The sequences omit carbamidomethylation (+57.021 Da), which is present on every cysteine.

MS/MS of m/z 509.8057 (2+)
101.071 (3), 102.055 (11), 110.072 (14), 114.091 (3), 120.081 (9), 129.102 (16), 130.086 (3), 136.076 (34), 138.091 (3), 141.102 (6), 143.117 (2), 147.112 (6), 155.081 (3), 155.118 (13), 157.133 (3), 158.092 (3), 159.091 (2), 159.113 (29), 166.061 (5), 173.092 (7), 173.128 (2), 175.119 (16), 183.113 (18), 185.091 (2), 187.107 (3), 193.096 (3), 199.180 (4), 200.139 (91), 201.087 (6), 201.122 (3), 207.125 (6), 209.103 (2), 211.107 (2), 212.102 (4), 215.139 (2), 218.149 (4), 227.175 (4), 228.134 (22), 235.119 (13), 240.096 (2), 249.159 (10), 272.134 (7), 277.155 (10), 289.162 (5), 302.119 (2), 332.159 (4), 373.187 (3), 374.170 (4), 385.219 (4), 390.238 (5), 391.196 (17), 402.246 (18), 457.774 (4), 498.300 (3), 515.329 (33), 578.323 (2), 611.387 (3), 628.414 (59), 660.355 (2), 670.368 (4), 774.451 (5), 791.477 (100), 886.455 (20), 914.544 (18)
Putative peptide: NLYLLLNR
Estimated probability: 0.99
Could also be: none close
PTMs: none
Formula: C47H79N13O12
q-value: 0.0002
From protein: Popeye domain-containing protein 2 (Popdc2, Q9ES82)
Protein positions: 218-225
Species: Mus musculus
Observed mass: 1017.597 Da
Residues whose order the peaks leave open: N1-L2
Peak identities:
y1: 175.12
y2: 289.16
y3: 402.25
y4: 515.33
y5: 628.41
y6: 791.48
b2: 228.13
b3: 391.20
y1-NH3: 158.09
y2-NH3: 272.13
y3-NH3: 385.22
y4-NH3: 498.30
y5-NH3: 611.39
y6-NH3: 774.45
b2-NH3: 211.11
b3-H2O: 373.19
b3-NH3: 374.17
a2: 200.14
LL-CO internal: 199.18
LL internal: 227.18
LY-CO internal: 249.16
LY internal: 277.16
LYL internal: 390.24
imm. Y: 136.08

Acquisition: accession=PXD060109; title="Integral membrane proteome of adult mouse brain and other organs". Sample from Mus musculus. Conditions of this sample: genotype: wild type; material: bladder; extract: integral membrane fraction (carbonate-extracted); time: adult. Protein cleavage by trypsin.